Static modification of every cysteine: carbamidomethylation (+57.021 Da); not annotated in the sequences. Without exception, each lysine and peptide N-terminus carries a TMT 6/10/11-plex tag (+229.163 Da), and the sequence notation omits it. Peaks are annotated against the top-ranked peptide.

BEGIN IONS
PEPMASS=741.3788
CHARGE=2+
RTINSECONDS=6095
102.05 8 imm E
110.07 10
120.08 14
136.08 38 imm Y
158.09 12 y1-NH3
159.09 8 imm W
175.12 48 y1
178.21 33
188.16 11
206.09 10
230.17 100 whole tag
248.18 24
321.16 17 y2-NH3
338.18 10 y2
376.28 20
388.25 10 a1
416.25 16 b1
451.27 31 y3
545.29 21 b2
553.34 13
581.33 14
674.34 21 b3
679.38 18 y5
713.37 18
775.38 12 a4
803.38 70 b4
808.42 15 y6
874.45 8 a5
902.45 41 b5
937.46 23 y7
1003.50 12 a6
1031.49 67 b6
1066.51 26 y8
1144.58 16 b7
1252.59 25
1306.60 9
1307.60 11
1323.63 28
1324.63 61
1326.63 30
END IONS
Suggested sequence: WQ(+0.98)EEVELYR, very strong, 99%
Formula: C65[13C]4H101N14[15N]O21
Monoisotopic mass: 1480.7401 Da
Mass error: +2.0 ppm
Share of listed intensity explained: 66%
Bond coverage: 8 of 8
Protein match: Apolipoprotein A-I (APOA1, A0ABI7YH13)
Organism: Felis catus

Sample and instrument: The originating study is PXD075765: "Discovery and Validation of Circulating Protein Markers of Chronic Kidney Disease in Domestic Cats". Species sampled: Felis catus. Peptides were produced with trypsin as the protease. The mass spectrometer was Orbitrap Fusion Lumos.